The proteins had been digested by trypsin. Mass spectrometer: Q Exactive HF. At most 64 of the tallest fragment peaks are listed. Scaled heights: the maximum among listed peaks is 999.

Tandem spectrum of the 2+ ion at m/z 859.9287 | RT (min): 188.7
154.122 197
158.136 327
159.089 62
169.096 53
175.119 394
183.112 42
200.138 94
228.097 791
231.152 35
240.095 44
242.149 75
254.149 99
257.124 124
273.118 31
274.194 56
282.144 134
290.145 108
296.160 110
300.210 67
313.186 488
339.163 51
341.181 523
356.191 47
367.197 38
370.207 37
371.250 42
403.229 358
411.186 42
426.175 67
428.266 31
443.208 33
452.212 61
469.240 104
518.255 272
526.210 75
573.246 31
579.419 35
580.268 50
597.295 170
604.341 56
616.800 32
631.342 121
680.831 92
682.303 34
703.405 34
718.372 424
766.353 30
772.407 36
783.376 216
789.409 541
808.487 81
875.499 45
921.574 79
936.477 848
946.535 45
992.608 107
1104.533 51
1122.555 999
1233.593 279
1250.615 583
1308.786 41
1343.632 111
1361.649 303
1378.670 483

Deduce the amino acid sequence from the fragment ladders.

The precursor at m/z 859.9287 with charge 2+ has a neutral mass of 1717.843 Da.

y-ion ladder, read starting at the C-terminus, from H2O plus a proton (19.018):
y1 175.119: +156.101 = R
y2 290.145: +115.026 = D
y3 403.229: +113.084 = L/I
y4 518.255: +115.026 = D
y5 631.342: +113.087 = L/I
y6 718.372: +87.030 = S
y7 789.409: +71.037 = A
y8 936.477: +147.068 = F
y9 1122.555: +186.078 = W
y10 1250.615: +128.060 = Q
y11 1378.670: +128.055 = Q
Remainder from the last y ion to MH+: 340.18 = unidentified residues

From a start of one proton (1.007), the b ions read from the N-terminal end:
b ion 228.097: +227.090 = unidentified residues
b ion 341.181: +113.084 = L/I
b ion 469.240: +128.059 = Q
b ion 597.295: +128.055 = Q
b ion 783.376: +186.081 = W

Reading, N- to C-terminus: <gap 227.090>LQQWFASLDLDR (unresolved stretches are given as masses). Read L as L or I.

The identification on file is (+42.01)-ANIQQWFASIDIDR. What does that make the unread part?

(+42.01)-AN accounts for the 227.090 gap (calc. 227.091).
The whole peptide comes to 1717.842 Da, against 1717.843 measured.

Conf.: firm
Interpreted peaks: {"159.089": "imm(W)", "175.119": "y1+", "228.097": "b2+", "242.149": "internal-IQ", "257.124": "internal-QQ", "273.118": "y2-NH3+", "290.145": "y2+", "313.186": "a3+", "341.181": "b3+", "356.191": "internal-NIQ", "370.207": "internal-IQQ", "403.229": "y3+", "452.212": "b4-NH3+", "469.240": "b4+", "518.255": "y4+", "580.268": "b5-NH3+", "597.295": "b5+", "616.800": "y10-H2O++", "631.342": "y5+", "680.831": "y11-H2O++", "718.372": "y6+", "766.353": "b6-NH3+", "783.376": "b6+", "789.409": "y7+", "936.477": "y8+", "1122.555": "y9+", "1233.593": "y10-NH3+", "1250.615": "y10+", "1361.649": "y11-NH3+", "1378.670": "y11+"}